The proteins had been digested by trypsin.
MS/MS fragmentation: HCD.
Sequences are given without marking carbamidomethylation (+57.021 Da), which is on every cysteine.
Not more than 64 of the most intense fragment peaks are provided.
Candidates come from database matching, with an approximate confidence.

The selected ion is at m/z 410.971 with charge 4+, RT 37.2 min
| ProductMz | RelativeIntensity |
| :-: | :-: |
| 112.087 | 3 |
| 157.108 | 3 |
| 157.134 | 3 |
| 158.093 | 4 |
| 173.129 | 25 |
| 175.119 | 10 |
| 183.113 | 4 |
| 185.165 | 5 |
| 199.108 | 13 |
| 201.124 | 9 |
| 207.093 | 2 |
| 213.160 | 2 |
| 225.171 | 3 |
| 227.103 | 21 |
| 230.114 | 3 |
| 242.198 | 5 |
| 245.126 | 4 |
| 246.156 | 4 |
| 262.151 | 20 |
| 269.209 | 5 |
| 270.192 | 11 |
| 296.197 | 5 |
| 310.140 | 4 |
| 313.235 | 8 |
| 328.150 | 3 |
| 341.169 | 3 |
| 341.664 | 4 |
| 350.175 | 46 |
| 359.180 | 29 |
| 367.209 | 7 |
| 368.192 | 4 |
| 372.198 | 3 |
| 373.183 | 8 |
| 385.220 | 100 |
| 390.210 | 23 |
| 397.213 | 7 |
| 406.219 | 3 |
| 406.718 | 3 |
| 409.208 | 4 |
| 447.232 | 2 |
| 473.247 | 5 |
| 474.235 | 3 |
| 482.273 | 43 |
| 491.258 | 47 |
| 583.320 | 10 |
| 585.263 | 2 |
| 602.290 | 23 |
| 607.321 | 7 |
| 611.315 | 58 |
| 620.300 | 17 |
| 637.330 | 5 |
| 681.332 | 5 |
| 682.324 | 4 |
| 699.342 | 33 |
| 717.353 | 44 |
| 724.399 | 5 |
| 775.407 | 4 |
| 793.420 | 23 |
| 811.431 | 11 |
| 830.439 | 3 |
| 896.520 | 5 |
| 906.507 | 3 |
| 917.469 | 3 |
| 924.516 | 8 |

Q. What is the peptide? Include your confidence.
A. RLDPELSLPETQSR
Match probability: 0.99

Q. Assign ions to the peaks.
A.
112.087	imm(R-NH3)
157.108	y1-H2O
158.093	y1-NH3
173.129	LS-CO internal
175.119	y1
183.113	LS-H2O internal
199.108	PE-CO internal
201.124	LS internal
227.103	PE internal
230.114	TQ internal
242.198	a2
245.126	y2-NH3
262.151	y2
270.192	b2
310.140	PET-H2O internal
328.150	PET internal
350.175	y6-H2O++
359.180	y6++
367.209	b3-H2O
368.192	b3-NH3
372.198	y3-H2O
373.183	y3-NH3
385.220	b3
390.210	y3
397.213	b7-H2O++
406.219	b7++
406.718	precursor-NH3++++
473.247	y4-H2O
474.235	y4-NH3
482.273	b4
491.258	y4
583.320	a5
602.290	y5-H2O
611.315	b5
620.300	y5
699.342	y6-H2O
717.353	y6
724.399	b6
793.420	b7-H2O
811.431	b7
830.439	y7
896.520	a8
906.507	b8-H2O
917.469	y8
924.516	b8

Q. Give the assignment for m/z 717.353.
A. The ion y6 accounts for m/z 717.353: the last 6 residues (PETQSR), charge 1+.